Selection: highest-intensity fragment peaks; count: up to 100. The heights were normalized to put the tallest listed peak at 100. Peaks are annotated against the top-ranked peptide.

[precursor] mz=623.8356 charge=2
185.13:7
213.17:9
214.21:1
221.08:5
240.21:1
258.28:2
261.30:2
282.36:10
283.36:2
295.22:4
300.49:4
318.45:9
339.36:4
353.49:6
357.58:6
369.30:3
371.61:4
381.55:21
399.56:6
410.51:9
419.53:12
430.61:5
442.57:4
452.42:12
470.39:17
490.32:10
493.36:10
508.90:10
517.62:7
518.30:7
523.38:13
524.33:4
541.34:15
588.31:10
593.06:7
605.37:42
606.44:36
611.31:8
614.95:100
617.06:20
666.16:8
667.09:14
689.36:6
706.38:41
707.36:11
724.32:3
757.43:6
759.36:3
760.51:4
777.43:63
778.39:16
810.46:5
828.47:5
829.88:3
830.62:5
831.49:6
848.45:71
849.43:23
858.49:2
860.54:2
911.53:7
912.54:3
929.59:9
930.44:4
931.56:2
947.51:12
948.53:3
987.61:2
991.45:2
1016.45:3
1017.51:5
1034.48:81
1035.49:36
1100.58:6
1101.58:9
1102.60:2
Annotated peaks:
  490.32 y5
  605.37 y6
  706.38 y7
  777.43 y8
  848.45 y9
  947.51 y10
  1034.48 y11
  213.17 b2
  470.39 b5
  541.34 b6
  757.43 b8
  828.47 b9
  929.59 b10
  1100.58 b12
  588.31 y6-NH3
  689.36 y7-NH3
  759.36 y8-H2O
  831.49 y9-NH3
  1016.45 y11-H2O
  1017.51 y11-NH3
  508.90 y11-H2O++
  282.36 b3-H2O
  452.42 b5-H2O
  523.38 b6-H2O
  810.46 b9-H2O
  911.53 b10-H2O
  185.13 a2
  614.95 precursor-H2O++
  524.33 b6-H2O M+1
  707.36 y7 M+1
  778.39 y8 M+1
  849.43 y9 M+1
  912.54 b10-H2O M+1
  948.53 y10 M+1
  1035.49 y11 M+1
Best hit: VISVAATDATGNK - very high, 99%
Modifications: none | Elemental formula: C52H91N15O20 | Monoisotopic mass: 1245.6565 Da | Mass error: +0.1 ppm | Protein: Serine proteinase (slr0535, Q55477) | Position in protein: 288-300 | Observed mass: 1245.657 Da | Order taken from the database: V1-I2, G11-N12

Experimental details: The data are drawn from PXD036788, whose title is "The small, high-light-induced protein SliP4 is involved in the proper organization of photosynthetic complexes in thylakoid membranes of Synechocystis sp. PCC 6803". organism=Synechocystis sp. PCC 6803. Proteolysis: trypsin. Instrument used: LTQ Orbitrap Velos. Expect fragment mass errors of up to 0.5 m/z.